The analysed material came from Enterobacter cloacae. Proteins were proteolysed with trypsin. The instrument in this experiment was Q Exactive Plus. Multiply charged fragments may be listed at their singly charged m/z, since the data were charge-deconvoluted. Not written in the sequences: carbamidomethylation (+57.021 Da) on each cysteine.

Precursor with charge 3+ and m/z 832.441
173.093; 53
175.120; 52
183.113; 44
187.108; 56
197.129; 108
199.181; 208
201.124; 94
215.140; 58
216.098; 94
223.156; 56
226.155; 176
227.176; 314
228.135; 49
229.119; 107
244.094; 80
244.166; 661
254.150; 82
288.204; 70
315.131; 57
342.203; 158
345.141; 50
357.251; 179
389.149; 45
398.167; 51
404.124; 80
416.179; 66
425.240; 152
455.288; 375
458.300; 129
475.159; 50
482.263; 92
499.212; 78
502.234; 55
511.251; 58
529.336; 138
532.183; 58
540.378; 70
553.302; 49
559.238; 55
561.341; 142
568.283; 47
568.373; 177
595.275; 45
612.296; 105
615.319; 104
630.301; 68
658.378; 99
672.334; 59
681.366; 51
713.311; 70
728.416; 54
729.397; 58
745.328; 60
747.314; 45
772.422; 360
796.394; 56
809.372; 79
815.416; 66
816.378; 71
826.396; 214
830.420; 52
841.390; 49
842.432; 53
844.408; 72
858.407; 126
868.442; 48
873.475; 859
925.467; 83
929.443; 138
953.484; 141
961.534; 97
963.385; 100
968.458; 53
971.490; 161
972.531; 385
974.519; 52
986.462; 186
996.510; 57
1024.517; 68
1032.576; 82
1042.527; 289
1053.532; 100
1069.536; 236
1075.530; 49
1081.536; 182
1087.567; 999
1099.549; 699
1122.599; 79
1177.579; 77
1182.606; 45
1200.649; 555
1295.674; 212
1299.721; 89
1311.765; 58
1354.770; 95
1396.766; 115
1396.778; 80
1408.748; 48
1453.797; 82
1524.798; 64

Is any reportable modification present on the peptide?
No, nothing to report.

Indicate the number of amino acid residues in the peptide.
24 residues in total.

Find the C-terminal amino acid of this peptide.
That is lysine (K).

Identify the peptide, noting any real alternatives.
LLIDICGGEAGPVIDVTNEATLPK - high

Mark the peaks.
  244.166 y2+ +PK
  357.251 y3+ +L
  458.300 y4+ +T
  529.336 y5+ +A
  658.378 y6+ +E
  772.422 y7+ +N
  873.475 y8+ +T
  972.531 y9+ +V
  1087.567 y10+ +D
  1200.649 y11+ +I
  1299.721 y12+ +V
  1396.766 y13+ +P
  1453.797 y14+ +G
  227.176 b2+ +LL
  455.288 b4+ +ID
  568.373 b5+ +I
  971.490 b9+
  1042.527 b10+ +A
  1099.549 b11+ +G
  1295.674 b13+ +PV
  1408.748 b14+ +I
  226.155 y2-H2O+
  1182.606 y23-H2O++
  953.484 b9-H2O+
  1024.517 b10-H2O+
  1081.536 b11-H2O+
  199.181 a2+
  540.378 a5+
  173.093 int. AT
  183.113 int. VT-H2O
  197.129 int. PV
  201.124 int. VT
  215.140 int. TL
  216.098 int. TN
  229.119 int. ID
  244.094 int. NE
  254.150 int. GPV
  315.131 int. NEA
  342.203 int. LID
  345.141 int. TNE
  389.149 int. DIC
  404.124 int. CGGE
  416.179 int. TNEA
  425.240 int. PVID
  502.234 int. IDIC

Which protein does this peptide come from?
Phenylalanine--tRNA ligase beta subunit (pheT, A0A4Q2E862), residues 379 to 402.

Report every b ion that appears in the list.
b2, b4, b5, b9, b10, b11, b13 and b14.

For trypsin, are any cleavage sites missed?
No, none.

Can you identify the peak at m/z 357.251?
m/z 357.251 is due to y3+, that is, the last 3 residues (LPK), charge 1+.